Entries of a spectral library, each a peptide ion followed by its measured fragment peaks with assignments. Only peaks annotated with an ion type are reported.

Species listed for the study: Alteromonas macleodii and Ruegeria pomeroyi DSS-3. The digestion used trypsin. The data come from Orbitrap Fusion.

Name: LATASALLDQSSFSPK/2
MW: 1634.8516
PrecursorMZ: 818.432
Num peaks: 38
155.081 8 int. AT-H2O
157.133 35 a(2)
159.076 10 int. AS
173.092 30 int. AT
185.128 55 b(2)
201.123 16 int. LD-CO
226.154 14 y(2)-H2O
229.118 19 int. LD
244.092 9 int. DQ
244.165 64 y(2)
254.149 16 int. SAL-H2O
268.165 44 b(3)-H2O
272.159 15 int. SAL
286.175 36 b(3)
313.187 9 y(3)-H2O
331.160 11 int. ATAS
331.197 49 y(3)
339.202 27 b(4)-H2O
343.197 12 int. ASAL
426.235 27 b(5)-H2O
444.244 12 b(5)
478.267 16 y(4)
497.273 29 b(6)-H2O
515.285 18 b(6)
565.292 18 y(5)
610.356 16 b(7)-H2O
652.327 22 y(6)
763.363 12 y(7)-NH3
780.389 30 y(7)
895.414 80 y(8)
1008.498 100 y(9)
1121.582 67 y(10)
1174.606 10 y(11)-H2O
1192.622 42 y(11)
1279.650 52 y(12)
1350.695 22 y(13)
1451.726 9 y(14)
1452.729 11 y(14) isotope
Reliability: near certain, 99%

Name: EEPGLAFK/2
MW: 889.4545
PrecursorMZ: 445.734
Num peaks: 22
155.081 27 int. PG
171.112 6 int. GL
185.128 3 int. LA
191.117 5 int. AF-CO
219.112 2 int. AF
231.097 61 a(2)
241.081 33 b(2)-H2O
242.149 12 int. GLA
259.092 13 b(2)
268.165 38 y(5) 2+
276.170 6 y(2)-H2O
294.181 33 y(2)
316.691 100 y(6) 2+
338.134 3 b(3)-H2O
339.202 42 int. PGLA
365.217 34 y(3)
389.218 3 int. GLAF
395.155 6 b(4)-H2O
478.302 14 y(4)
486.270 15 int. PGLAF
535.323 54 y(5)
632.375 83 y(6)
Reliability: near certain, 99%

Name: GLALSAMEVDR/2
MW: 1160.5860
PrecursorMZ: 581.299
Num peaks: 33
157.133 15 int. LA-CO
158.092 3 y(1)-NH3
159.076 2 int. SA
171.112 63 b(2)
173.128 2 int. LS-CO
175.089 2 int. AM-CO
175.119 31 y(1)
183.113 3 int. LS-H2O
185.128 9 int. LA
201.123 5 int. LS
203.084 3 int. AM
242.149 62 b(3)
254.149 4 int. ALS-H2O
261.090 4 int. ME
272.161 3 int. ALS
273.118 5 y(2)-NH3
290.145 4 y(2)
327.238 4 a(4)
332.127 2 int. AME
355.234 2 b(4)
372.187 2 y(3)-NH3
389.214 13 y(3)
419.158 4 int. SAME
518.257 13 y(4)
572.294 4 precursor-H2O 2+
649.296 24 y(5)
720.332 35 y(6)
789.353 3 y(7)-H2O
790.341 3 y(7)-NH3
807.364 100 y(7)
902.435 2 y(8)-H2O
920.448 29 y(8)
991.485 24 y(9)
Reliability: near certain, 99%